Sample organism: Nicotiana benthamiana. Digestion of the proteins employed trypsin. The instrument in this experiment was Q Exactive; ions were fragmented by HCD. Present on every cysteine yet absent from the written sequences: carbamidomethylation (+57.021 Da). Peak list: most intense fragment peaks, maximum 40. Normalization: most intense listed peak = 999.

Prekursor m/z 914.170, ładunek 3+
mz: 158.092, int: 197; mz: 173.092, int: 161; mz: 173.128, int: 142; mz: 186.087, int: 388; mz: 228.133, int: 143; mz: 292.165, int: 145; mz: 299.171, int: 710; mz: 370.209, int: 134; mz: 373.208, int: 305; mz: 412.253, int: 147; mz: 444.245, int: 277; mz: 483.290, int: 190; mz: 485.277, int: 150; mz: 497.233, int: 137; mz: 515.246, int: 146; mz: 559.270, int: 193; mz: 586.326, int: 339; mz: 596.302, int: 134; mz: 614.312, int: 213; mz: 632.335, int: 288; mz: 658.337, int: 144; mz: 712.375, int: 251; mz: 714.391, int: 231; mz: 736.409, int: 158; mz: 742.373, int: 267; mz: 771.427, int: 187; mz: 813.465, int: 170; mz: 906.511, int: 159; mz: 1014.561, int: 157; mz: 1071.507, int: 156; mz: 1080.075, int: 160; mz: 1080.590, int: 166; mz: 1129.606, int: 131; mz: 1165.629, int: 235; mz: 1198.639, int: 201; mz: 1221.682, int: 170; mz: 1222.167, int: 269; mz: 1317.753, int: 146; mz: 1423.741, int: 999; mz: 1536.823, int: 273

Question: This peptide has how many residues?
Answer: Peptide length = 25 residues.

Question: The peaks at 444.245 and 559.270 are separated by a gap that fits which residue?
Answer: Gap: 115.025 | Match: aspartate (D) | Residue mass: 115.027

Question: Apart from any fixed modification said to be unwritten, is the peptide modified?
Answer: Negative.

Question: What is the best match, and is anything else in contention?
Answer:
#1 NAILAVMSIYKLPQGEQLLVDAPEK - 0.99

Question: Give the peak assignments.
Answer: y(3) 373.208 | y(4) 444.245 | y(5) 559.270 | y(6) 658.337 | y(7) 771.427 | y(11) 1198.639 | y(13) 1423.741 | y(13) 2+ 712.375 | y(14) 1536.823 | y(18) 2+ 1014.561 | y(19) 2+ 1080.075 | y(20) 2+ 1129.606 | y(22) 2+ 1221.682 | b(2) 186.087 | b(3) 299.171 | b(4) 412.253 | b(5) 483.290 | b(12) 1317.753 | a(2) 158.092 | internal-YK 292.165

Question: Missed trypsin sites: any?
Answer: 1 skipped, after K11.

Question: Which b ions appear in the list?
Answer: b2, b3, b4, b5 and b12.

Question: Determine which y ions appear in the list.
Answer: y3, y4, y5, y6, y7, y11, y13, y14, y18, y19, y20 and y22.